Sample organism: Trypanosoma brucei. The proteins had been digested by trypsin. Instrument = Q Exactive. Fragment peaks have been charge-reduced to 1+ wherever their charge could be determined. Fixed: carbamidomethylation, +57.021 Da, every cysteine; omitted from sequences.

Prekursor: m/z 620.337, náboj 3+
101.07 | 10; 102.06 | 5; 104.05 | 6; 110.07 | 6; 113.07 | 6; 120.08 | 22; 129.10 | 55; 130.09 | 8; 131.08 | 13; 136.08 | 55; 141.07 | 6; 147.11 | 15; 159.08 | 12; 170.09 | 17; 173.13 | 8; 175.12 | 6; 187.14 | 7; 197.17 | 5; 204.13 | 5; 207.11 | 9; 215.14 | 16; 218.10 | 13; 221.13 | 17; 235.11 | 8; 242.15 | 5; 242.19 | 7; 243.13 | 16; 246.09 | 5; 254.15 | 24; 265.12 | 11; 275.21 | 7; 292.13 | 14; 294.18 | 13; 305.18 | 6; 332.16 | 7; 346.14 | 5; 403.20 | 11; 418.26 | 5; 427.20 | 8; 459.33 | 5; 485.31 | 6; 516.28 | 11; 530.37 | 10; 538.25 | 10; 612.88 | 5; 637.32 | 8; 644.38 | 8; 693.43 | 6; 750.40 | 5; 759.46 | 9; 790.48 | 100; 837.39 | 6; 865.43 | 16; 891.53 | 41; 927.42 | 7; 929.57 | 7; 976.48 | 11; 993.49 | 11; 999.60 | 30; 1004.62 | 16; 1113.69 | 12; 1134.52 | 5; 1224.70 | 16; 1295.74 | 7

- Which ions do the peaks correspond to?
  790.48 y7, 136.08 immonium Y, 129.10 y1-H2O, 891.53 y8, 254.15 b3-H2O, 243.13 internal-LE, 1224.70 y11, 215.14 internal-TL, 1004.62 y9, 147.11 y1, 292.13 internal-YAG, 131.08 a2, 159.08 b2, 516.28 internal-PYAAL, 530.37 y5, 207.11 internal-YA-CO, 130.09 y1-NH3, 644.38 internal-PYAALK, 235.11 internal-YA, 1295.74 y12, 275.21 y2, 332.16 internal-PYA, 187.14 internal-TL-CO, 242.19 internal-LK, 837.39 b8-H2O, 693.43 y6, 141.07 b2-H2O, 459.33 y4, 102.06 immonium E

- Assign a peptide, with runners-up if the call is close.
  GTLEYAGYLTPYAALKK
How sure: near certain, 99%
Alternative assignments: none close

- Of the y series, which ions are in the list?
  y1, y2, y4, y5, y6, y7, y8, y9, y11 and y12.

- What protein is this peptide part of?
  Glycerol-3-phosphate dehydrogenase (Tb11.02.5280, Q384S7), residues 186 to 202.